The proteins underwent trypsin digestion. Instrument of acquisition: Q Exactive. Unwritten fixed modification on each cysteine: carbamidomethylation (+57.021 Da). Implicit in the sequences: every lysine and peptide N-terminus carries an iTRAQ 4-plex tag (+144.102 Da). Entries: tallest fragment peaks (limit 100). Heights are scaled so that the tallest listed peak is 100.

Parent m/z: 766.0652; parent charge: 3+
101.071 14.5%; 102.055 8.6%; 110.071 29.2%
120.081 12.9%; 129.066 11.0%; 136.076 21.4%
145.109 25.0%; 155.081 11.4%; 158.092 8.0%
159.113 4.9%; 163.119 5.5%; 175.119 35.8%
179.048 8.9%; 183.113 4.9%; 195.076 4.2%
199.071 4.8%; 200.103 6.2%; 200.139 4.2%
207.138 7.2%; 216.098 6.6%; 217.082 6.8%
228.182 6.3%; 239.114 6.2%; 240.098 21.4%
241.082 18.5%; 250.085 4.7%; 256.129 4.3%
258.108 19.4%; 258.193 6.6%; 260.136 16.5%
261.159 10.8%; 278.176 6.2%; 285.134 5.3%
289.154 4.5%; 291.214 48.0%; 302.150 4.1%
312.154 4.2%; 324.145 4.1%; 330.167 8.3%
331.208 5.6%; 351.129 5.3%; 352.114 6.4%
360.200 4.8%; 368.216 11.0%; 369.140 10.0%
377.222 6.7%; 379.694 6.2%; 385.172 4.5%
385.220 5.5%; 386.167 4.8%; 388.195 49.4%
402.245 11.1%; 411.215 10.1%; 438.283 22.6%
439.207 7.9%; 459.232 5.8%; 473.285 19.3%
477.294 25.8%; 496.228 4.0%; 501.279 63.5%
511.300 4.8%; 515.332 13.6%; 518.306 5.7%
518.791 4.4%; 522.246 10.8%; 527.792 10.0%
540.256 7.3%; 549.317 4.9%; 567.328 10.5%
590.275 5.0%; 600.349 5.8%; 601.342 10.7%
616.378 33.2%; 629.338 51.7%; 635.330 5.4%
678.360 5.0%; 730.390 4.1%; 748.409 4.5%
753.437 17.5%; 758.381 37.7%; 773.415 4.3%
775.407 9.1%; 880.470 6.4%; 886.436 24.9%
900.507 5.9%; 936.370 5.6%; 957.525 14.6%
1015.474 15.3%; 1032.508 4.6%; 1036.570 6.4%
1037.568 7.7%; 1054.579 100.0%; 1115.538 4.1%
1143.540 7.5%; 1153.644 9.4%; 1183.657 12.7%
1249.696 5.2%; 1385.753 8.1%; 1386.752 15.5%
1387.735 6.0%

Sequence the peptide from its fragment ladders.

The precursor at m/z 766.0652, charge 3+, has a neutral mass of 2295.174 Da.

y ions in order from the C-terminus, measured from water plus a proton (19.018):
y1 175.119: +156.101 = R
y? 331.208: +156.089 = possibly R, or G + V
y? 402.245: +71.037 = A
y? 515.332: +113.087 = L/I
y? 616.378: +101.046 = T
y? 753.437: +137.059 = H
y? 900.507: +147.070 = F
y? 957.525: +57.018 = G
y? 1054.579: +97.054 = P
y? 1153.644: +99.065 = V
Gap between the last y ion and the whole peptide (MH+): 1142.54 = a gap, left open

b series, N-terminal residue first, counted from a proton (1.007):
b1 260.136: +259.129 = D with the terminal +144.10
b2 388.195: +128.059 = Q
b3 501.279: +113.084 = L/I
b4 629.338: +128.059 = Q
b5 758.381: +129.043 = E
b6 886.436: +128.055 = Q
b7 1015.474: +129.038 = E
b8 1143.540: +128.066 = Q

The steps fix DQLQEQEQVPGFHTLA<gap 156.089>R, where a mass stands for residues that they leave open. L = Leu or Ile.

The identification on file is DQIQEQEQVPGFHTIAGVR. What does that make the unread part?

The gap of 156.089 is GV, calculated 156.090.
Its calculated mass is 2295.173 Da, and the precursor gives 2295.174.

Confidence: confident
Interpreted peaks: 175.119 = y1+; 331.208 = y3+; 402.245 = y4+; 515.332 = y5+; 616.378 = y6+; 753.437 = y7+; 377.222 = y7++; 900.507 = y8+; 957.525 = y9+; 1054.579 = y10+; 527.792 = y10++; 1153.644 = y11+; 260.136 = b1+; 388.195 = b2+; 501.279 = b3+; 629.338 = b4+; 758.381 = b5+; 886.436 = b6+; 1015.474 = b7+; 1143.540 = b8+; 158.092 = y1-NH3+; 385.220 = y4-NH3+; 368.216 = y7-H2O++; 1036.570 = y10-H2O+; 518.791 = y10-H2O++; 360.200 = a2+; 473.285 = a3+; 601.342 = a4+; 730.390 = a5+; 1115.538 = a8+; 129.066 = int(AG); 155.081 = int(PG); 239.114 = int(HT); 240.098 = int(QE-H2O); 258.108 = int(QE); 285.134 = int(FH); 302.150 = int(PGF); 386.167 = int(QEQ); 439.207 = int(PGFH); 540.256 = int(PGFHT); 101.071 = imm(Q); 102.055 = imm(E); 110.071 = imm(H); 120.081 = imm(F); 145.109 = tag ion; 1037.568 = y10-H2O+ iso1